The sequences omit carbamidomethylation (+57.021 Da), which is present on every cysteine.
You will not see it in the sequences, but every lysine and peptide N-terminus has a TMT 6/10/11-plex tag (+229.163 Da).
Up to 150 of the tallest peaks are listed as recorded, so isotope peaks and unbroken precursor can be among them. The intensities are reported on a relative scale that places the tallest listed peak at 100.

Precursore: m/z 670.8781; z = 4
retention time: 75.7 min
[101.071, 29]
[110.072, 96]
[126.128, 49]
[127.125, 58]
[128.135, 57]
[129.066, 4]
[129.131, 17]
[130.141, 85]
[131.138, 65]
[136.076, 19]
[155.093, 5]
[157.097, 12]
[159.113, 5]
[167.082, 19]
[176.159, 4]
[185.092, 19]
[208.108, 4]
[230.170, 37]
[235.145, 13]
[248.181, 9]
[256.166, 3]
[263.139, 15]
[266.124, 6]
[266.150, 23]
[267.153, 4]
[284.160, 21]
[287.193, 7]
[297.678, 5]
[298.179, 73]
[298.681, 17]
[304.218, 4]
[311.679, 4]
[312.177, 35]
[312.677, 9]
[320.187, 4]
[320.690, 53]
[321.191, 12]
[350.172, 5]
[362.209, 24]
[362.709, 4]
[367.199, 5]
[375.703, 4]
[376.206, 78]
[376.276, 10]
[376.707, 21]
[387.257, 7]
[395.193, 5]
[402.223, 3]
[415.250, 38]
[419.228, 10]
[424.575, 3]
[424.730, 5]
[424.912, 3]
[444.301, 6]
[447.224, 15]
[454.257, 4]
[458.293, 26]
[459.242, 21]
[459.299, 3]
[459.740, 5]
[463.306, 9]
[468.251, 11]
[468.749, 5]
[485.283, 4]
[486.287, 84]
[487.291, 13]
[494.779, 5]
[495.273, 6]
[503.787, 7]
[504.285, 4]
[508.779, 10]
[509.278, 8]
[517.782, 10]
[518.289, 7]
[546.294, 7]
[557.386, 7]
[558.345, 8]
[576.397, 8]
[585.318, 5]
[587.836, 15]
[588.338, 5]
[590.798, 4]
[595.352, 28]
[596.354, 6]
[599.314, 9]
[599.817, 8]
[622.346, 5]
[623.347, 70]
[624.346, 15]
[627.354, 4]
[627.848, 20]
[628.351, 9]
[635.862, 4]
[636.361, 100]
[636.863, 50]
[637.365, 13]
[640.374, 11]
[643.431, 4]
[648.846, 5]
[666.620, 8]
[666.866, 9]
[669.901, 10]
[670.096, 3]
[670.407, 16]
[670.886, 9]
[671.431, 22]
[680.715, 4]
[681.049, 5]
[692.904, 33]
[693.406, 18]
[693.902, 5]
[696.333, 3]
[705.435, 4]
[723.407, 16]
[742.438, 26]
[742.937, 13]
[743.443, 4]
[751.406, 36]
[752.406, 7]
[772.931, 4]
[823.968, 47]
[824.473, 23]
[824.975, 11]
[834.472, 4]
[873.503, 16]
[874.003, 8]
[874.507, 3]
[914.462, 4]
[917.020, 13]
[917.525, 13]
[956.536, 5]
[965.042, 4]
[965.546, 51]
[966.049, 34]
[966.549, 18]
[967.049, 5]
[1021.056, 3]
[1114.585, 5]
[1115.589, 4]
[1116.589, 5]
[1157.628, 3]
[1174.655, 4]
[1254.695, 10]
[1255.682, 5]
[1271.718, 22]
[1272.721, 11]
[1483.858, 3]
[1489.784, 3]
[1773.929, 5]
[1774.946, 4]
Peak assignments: y1 = 376.276, y2 = 463.306, y3 = 576.397, y4 = 705.435, y5 = 834.472, y8 = 1174.655, y8^2 = 587.836, y9 = 1271.718, y9^2 = 636.361, y9^3 = 424.575, y10^2 = 692.904, y11 = 1483.858, y11^2 = 742.438, y12^2 = 823.968, y13^2 = 873.503, y14^2 = 917.020, y15^2 = 965.546, b1 = 287.193, b2 = 415.250, b3 = 486.287, b4 = 623.347, b4^2 = 312.177, b5 = 751.406, b5^2 = 376.206, b6^2 = 424.730, b7^2 = 468.251, b8^2 = 517.782, b9^2 = 599.314, b10^2 = 648.846, y8-17 = 1157.628, y9-17 = 1254.695, y9-18^2 = 627.354, y9-17^2 = 627.848, y15-18^2 = 956.536, y16-17^2 = 1021.056, b5-18^2 = 367.199, b7-18^2 = 459.242, b8-18^2 = 508.779, b9-17^2 = 590.798, a2 = 387.257, a3 = 458.293, a4 = 595.352, a5 = 723.407, prec-17^4 = 666.620, internal PS-28 = 157.097, internal PS-18 = 167.082, internal PS = 185.092, internal VY-28 = 235.145, internal VY = 263.139, internal HQ = 266.124, internal PSV-18 = 266.150, internal PSV = 284.160, internal SVY = 350.172, internal VYV = 362.209, internal PSVY = 447.224, internal PSVYV = 546.294, internal PPSREE = 696.333, imm. Q = 101.071, imm. H = 110.072, imm. Y = 136.076, whole tag = 230.170, reporter = 126.128, reporter = 127.125, reporter = 128.135, reporter = 129.131, reporter = 130.141, reporter = 131.138, internal PSV-18+i = 267.153, b4^2+i = 312.677, b5^2+i = 376.707, y9^3+i = 424.912, a3+i = 459.299, b7-18^2+i = 459.740, b7^2+i = 468.749, b3+i = 487.291, b8-18^2+i = 509.278, b8^2+i = 518.289, y8^2+i = 588.338, a4+i = 596.354, b9^2+i = 599.817, b4+i = 624.346, y9-17^2+i = 628.351, y9^2+i = 636.863, y9^2+2i = 637.365, prec-17^4+i = 666.866, y10^2+i = 693.406, y10^2+2i = 693.902, y11^2+i = 742.937, y11^2+2i = 743.443, b5+i = 752.406, y12^2+i = 824.473, y12^2+2i = 824.975, y13^2+i = 874.003, y13^2+2i = 874.507, y14^2+i = 917.525, y15^2+i = 966.049, y15^2+2i = 966.549, y15^2+3i = 967.049, y9+i = 1272.721
Potential peptides:
  GQAHQPSVYVLPPSREELSK [99%]
Modifications: only the fixed ones | Chemical formula: C114[13C]8H196N30[15N]2O35 | Precursor error: +3.1 ppm | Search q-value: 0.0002 | Residues the ladder does not order: P13-R15

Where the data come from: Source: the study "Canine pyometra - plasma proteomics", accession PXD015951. Taxon: Canis lupus familiaris. Experimental condition: material: blood plasma. Proteins were subjected to digestion with trypsin. Acquisition was done on Q Exactive Plus.